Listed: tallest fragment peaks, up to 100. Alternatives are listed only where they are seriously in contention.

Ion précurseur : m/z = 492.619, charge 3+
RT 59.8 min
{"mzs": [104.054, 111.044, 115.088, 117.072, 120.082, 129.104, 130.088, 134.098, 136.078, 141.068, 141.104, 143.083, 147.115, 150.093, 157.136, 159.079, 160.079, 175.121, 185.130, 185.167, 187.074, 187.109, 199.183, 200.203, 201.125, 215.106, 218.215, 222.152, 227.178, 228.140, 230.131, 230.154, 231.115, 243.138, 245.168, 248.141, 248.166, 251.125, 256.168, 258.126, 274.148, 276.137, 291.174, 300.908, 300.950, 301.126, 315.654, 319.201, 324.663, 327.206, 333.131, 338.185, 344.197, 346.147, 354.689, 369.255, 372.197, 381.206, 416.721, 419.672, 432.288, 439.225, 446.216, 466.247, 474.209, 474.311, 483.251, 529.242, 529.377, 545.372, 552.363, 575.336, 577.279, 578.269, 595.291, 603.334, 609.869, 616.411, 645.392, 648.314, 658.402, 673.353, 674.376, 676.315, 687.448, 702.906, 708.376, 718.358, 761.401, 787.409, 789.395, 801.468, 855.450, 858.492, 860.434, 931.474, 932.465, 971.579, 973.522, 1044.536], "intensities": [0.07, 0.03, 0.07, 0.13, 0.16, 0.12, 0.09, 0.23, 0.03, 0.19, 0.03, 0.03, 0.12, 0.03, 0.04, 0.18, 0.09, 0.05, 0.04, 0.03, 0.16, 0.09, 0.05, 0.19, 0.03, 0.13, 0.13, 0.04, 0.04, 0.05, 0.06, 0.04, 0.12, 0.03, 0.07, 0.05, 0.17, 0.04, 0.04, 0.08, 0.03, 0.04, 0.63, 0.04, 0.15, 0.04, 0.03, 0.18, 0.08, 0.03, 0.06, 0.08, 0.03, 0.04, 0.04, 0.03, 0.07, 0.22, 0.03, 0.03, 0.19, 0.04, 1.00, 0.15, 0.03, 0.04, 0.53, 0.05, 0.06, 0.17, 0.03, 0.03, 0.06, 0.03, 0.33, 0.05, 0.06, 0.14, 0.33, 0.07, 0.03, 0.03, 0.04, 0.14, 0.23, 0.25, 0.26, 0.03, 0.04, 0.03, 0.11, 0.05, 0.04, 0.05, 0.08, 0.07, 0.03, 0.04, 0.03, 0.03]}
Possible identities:
1) ADADRFIAALLATK (high, 99%)
Mods: none; Elemental formula: C66H110N18O20; Share of listed intensity explained: 34%; Bond coverage: 13 of 13; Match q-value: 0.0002; Species: Carnobacterium maltaromaticum; Neutral mass: 1474.835 Da; Stretches of unproven order: none
Annotated peaks:
y12^2 645.392
y13^2 702.906
y7 687.448
y4 432.288
y3 319.201
a2 159.079
y2 248.166
y5 545.372
b2 187.074
immonium F 120.082
b9^2 466.247
b6 676.315
y6 616.411
y1 147.115
y1-H2O 129.104
b7 789.395
y1-NH3 130.088
b8 860.434
a6 648.314
b9 931.474
y11^2 609.869
b5 529.242
int(IAA) 256.168
y2-H2O 230.154
a7 761.401
y9^2 474.311
int(IAAL) 369.255
y10^2 552.363

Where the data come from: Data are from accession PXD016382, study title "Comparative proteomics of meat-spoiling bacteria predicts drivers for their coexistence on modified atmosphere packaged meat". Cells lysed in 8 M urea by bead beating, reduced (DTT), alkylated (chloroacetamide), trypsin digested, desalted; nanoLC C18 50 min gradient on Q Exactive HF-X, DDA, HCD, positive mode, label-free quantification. Recorded for this sample: material: bacterial cells; medium: meat simulation medium; time: exponential growth phase. Protease used: trypsin. For these measurements the instrument was Q Exactive HF-X and fragmentation was done by HCD.